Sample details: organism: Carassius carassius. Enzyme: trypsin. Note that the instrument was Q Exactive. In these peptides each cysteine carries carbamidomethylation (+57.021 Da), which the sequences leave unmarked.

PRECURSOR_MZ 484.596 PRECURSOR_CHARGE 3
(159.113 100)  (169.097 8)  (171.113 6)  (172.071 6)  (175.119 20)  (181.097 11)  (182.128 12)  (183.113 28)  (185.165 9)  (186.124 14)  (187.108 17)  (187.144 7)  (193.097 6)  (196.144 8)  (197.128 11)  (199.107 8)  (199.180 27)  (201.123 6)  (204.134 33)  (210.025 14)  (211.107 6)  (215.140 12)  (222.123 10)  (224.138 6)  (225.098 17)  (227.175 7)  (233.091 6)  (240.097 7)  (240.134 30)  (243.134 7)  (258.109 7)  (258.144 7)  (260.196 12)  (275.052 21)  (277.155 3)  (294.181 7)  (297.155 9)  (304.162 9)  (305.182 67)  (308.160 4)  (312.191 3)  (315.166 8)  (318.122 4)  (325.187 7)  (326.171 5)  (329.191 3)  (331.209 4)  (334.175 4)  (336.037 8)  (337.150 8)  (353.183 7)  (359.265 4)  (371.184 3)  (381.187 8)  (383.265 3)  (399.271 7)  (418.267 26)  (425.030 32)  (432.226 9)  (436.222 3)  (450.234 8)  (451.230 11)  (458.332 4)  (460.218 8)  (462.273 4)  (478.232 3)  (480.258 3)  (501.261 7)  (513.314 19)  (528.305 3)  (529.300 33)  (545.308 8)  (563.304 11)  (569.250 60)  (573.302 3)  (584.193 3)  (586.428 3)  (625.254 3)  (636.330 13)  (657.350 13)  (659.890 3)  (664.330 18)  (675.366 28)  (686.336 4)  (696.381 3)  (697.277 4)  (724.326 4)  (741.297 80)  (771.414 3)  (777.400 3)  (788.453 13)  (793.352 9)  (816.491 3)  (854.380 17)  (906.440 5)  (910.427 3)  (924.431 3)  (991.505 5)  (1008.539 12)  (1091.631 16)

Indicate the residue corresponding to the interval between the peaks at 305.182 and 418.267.
The match is leucine or isoleucine (L/I): gap 113.085, residue mass 113.084.

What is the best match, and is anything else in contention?
SVEKGYLEQITGK [confident, 99%]

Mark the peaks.
159.113 a2
169.097 b2-H2O
186.124 y2-H2O
187.108 b2
201.123 y4-NH3 2+
204.134 y2
297.155 internal-EKG-H2O
305.182 y3
315.166 internal-EKG
334.175 internal-GYL
418.267 y4
462.273 internal-KGYL
478.232 internal-EKGY
501.261 b5
529.300 y5-NH3
657.350 y6-H2O
664.330 b6
675.366 y6
771.414 y7-NH3
788.453 y7
991.505 y9-NH3
1008.539 y9

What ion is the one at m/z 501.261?
You are looking at b5 at m/z 501.261, which corresponds to the first 5 residues (SVEKG), charge 1+.

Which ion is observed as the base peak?
The identity of the m/z 159.113 peak is a2: the first 2 residues (SV), charge 1+, minus CO.

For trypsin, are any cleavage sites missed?
1 found, after K4.